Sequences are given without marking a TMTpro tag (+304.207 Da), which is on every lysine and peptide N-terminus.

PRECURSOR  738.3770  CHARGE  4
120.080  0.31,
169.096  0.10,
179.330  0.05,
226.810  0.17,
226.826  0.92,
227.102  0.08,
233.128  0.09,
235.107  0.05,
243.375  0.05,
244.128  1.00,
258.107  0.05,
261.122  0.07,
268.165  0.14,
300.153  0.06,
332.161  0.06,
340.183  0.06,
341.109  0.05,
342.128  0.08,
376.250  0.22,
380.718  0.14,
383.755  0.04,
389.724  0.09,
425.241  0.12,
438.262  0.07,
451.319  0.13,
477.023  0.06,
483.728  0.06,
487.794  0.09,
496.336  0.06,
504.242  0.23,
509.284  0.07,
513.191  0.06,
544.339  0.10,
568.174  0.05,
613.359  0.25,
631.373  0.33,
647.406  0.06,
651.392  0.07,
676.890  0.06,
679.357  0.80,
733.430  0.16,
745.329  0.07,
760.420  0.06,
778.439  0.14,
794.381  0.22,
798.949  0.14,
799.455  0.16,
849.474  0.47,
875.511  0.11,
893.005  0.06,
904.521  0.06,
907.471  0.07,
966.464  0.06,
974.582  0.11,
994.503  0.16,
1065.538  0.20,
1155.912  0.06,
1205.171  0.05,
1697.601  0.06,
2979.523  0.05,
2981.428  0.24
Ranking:
#1 APASFAPAVVSPEDNGAASLDPLYMR	0.90
Mods: only the fixed ones; Molecular formula: C125[13C]7H205N31[15N]2O41S; Calculated monoisotopic mass: 2949.4867 Da; Precursor mass error: -2.6 ppm; Intensity explained: 40%; From protein: Uncharacterized protein (Bd0225, Q6MR73); Species: Bdellovibrio bacteriovorus; Residues whose order the peaks leave open: P2-A3, P7-A17, P22-R26
Ion assignments: 679.357 (y5), 849.474 (b6), 631.373 (b4), 120.080 (immonium F), 613.359 (b4-H2O), 794.381 (y6), 376.250 (b1), 1065.538 (y9), 994.503 (y8), 778.439 (b5), 268.165 (internal PAV), 544.339 (b3), 342.128 (internal PED), 907.471 (y7), 760.420 (b5-H2O), 513.191 (internal PEDNG), 340.183 (y5++)

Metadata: Material from Bdellovibrio bacteriovorus HD100 was analysed. Sample details: strain: HD100 and K-12 MG1655; material: cell pellet; genotype: wild type; medium: Ca/HEPES buffer. The protease here was trypsin. MS used: Orbitrap Fusion Lumos.